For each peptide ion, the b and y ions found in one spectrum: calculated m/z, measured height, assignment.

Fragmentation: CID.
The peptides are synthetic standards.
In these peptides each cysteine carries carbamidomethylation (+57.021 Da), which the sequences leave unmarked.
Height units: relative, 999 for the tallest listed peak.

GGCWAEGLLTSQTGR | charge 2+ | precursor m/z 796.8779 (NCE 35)
232.14 ... 19 y2
275.08 ... 38 b3
333.19 ... 154 y3
461.16 ... 250 b4
531.28 ... 38 y10(2+)
532.20 ... 173 b5
548.28 ... 711 y5
649.33 ... 999 y6
659.84 ... 58 y12(2+)
661.24 ... 250 b6
718.26 ... 115 b7
739.86 ... 115 y13(2+)
762.41 ... 826 y7
768.37 ... 77 y14(2+)
831.35 ... 346 b8
875.49 ... 154 y8
932.52 ... 711 y9
944.43 ... 538 b9
1045.48 ... 365 b10
1061.56 ... 461 y10
1132.51 ... 403 b11
1260.57 ... 154 b12
1318.68 ... 77 y12
1361.62 ... 58 b13
1418.64 ... 77 b14

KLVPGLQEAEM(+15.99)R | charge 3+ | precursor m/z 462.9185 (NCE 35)
175.12 ... 30 y1
226.10 ... 10 y3(2+)
242.19 ... 30 b2
261.62 ... 60 y4(2+)
304.71 ... 60 b6(2+)
322.15 ... 70 y2
326.14 ... 70 y5(2+)
341.25 ... 909 b3
368.74 ... 280 b7(2+)
390.17 ... 260 y6(2+)
433.26 ... 180 b8(2+)
438.31 ... 20 b4
446.71 ... 30 y7(2+)
451.20 ... 360 y3
468.78 ... 90 b9(2+)
475.22 ... 20 y8(2+)
495.33 ... 160 b5
522.23 ... 380 y4
523.75 ... 999 y9(2+)
533.30 ... 60 b10(2+)
573.28 ... 70 y10(2+)
606.82 ... 70 b11(2+)
608.41 ... 320 b6
629.83 ... 30 y11(2+)
651.28 ... 529 y5
736.47 ... 90 b7
779.34 ... 50 y6
865.51 ... 30 b8

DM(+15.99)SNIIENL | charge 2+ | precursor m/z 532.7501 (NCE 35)
246.14 ... 250 y2
263.07 ... 40 b2
350.10 ... 20 b3
375.19 ... 509 y3
464.14 ... 70 b4
488.27 ... 969 y4
577.23 ... 999 b5
601.36 ... 70 y5
690.31 ... 879 b6
715.40 ... 30 y6
802.43 ... 140 y7
819.36 ... 509 b7
933.40 ... 440 b8

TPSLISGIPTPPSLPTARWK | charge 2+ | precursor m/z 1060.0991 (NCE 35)
399.22 ... 10 b4
489.29 ... 10 y3
512.31 ... 30 b5
576.83 ... 30 y10(2+)
656.36 ... 40 b7
675.88 ... 20 y12(2+)
758.43 ... 120 y6
760.93 ... 10 y14(2+)
769.45 ... 140 b8
804.45 ... 30 y15(2+)
860.99 ... 20 y16(2+)
871.51 ... 30 y7
917.53 ... 40 y17(2+)
961.05 ... 90 y18(2+)
967.55 ... 30 b10
987.05 ... 30 b19(2+)
1009.58 ... 30 y19(2+)
1152.65 ... 240 y10
1253.70 ... 20 y11
1350.75 ... 999 y12
1361.77 ... 40 b14
1463.84 ... 30 y13
1520.86 ... 80 y14
1607.89 ... 110 y15
1720.97 ... 20 y16

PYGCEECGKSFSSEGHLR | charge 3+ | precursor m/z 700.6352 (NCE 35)
261.12 ... 30 b2
288.20 ... 20 y2
318.14 ... 20 b3
393.20 ... 20 y7(2+)
425.26 ... 30 y3
466.73 ... 20 y8(2+)
478.18 ... 30 b4
482.28 ... 110 y4
510.25 ... 30 y9(2+)
541.21 ... 20 b9(2+)
574.30 ... 30 y10(2+)
584.72 ... 50 b10(2+)
602.81 ... 70 y11(2+)
607.22 ... 80 b5
611.33 ... 80 y5
658.26 ... 110 b11(2+)
682.82 ... 699 y12(2+)
736.26 ... 50 b6
745.29 ... 30 b13(2+)
747.34 ... 50 y13(2+)
785.39 ... 160 y7
809.81 ... 20 b14(2+)
811.86 ... 80 y14(2+)
838.32 ... 40 b15(2+)
891.88 ... 60 y15(2+)
896.29 ... 40 b7
906.85 ... 30 b16(2+)
920.39 ... 999 y16(2+)
932.46 ... 90 y8
953.31 ... 40 b8
963.39 ... 60 b17(2+)
1001.92 ... 390 y17(2+)
1019.49 ... 130 y9
1081.41 ... 50 b9

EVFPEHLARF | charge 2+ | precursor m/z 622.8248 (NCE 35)
229.12 ... 90 b2
322.19 ... 170 y2
376.19 ... 60 b3
386.71 ... 120 y6(2+)
393.22 ... 120 y3
426.72 ... 100 b7(2+)
435.24 ... 539 y7(2+)
462.23 ... 30 b8(2+)
473.24 ... 20 b4
506.31 ... 110 y4
508.77 ... 999 y8(2+)
540.29 ... 599 b9(2+)
558.30 ... 150 y9(2+)
602.28 ... 40 b5
643.37 ... 140 y5
739.34 ... 30 b6
772.41 ... 30 y6
852.43 ... 60 b7
869.46 ... 749 y7
923.46 ... 50 b8
1016.53 ... 120 y8
1079.56 ... 60 b9

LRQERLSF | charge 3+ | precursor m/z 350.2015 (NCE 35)
166.09 ... 150 y1
253.12 ... 50 y2
270.19 ... 10 b2
342.20 ... 50 b5(2+)
390.21 ... 30 y6(2+)
398.74 ... 150 b6(2+)
442.26 ... 999 b7(2+)
468.26 ... 30 y7(2+)

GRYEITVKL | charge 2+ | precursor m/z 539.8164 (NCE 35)
260.20 ... 190 y2
359.27 ... 40 y3
360.69 ... 20 b6(2+)
410.22 ... 10 b7(2+)
460.31 ... 40 y4
474.27 ... 20 b8(2+)
506.24 ... 70 b4
573.40 ... 30 y5
619.32 ... 100 b5
702.44 ... 60 y6
720.37 ... 200 b6
819.44 ... 999 b7
865.50 ... 10 y7
947.53 ... 50 b8

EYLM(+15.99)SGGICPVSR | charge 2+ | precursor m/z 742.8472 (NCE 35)
262.15 ... 100 y2
293.11 ... 40 b2
361.22 ... 20 y3
406.20 ... 40 b3
423.22 ... 30 y8(2+)
458.27 ... 779 y4
540.25 ... 110 y10(2+)
553.23 ... 70 b4
596.79 ... 350 y11(2+)
618.30 ... 999 y5
640.26 ... 50 b5
678.33 ... 30 y12(2+)
697.29 ... 60 b6
731.39 ... 110 y6
754.31 ... 30 b7
788.41 ... 220 y7
845.43 ... 340 y8
867.39 ... 240 b8
932.46 ... 539 y9
1027.42 ... 200 b9
1079.50 ... 380 y10
1192.58 ... 30 y11
1223.54 ... 100 b11
1310.58 ... 30 b12

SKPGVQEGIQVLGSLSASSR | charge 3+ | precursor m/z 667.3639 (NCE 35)
216.13 ... 80 b2
262.15 ... 60 y2
310.67 ... 10 y6(2+)
313.19 ... 10 b3
349.18 ... 120 y3
382.70 ... 70 y8(2+)
420.22 ... 300 y4
439.24 ... 50 y9(2+)
469.28 ... 50 b5
488.77 ... 80 y10(2+)
507.25 ... 639 y5
512.77 ... 60 b10(2+)
552.80 ... 50 y11(2+)
562.31 ... 240 b11(2+)
597.34 ... 60 b6
618.85 ... 529 b12(2+)
620.34 ... 240 y6
637.86 ... 40 y13(2+)
647.36 ... 190 b13(2+)
690.88 ... 80 b14(2+)
707.37 ... 210 y7
726.38 ... 40 b7
747.42 ... 290 b15(2+)
764.39 ... 999 y8
766.41 ... 120 y15(2+)
783.40 ... 40 b8
790.94 ... 270 b16(2+)
815.94 ... 20 y16(2+)
826.45 ... 100 b17(2+)
844.45 ... 10 y17(2+)
869.97 ... 160 b18(2+)
877.47 ... 200 y9
892.98 ... 240 y18(2+)
896.48 ... 100 b9
913.49 ... 40 b19(2+)
976.54 ... 70 y10
1024.54 ... 40 b10
1104.60 ... 20 y11
1123.61 ... 60 b11
1236.69 ... 10 b12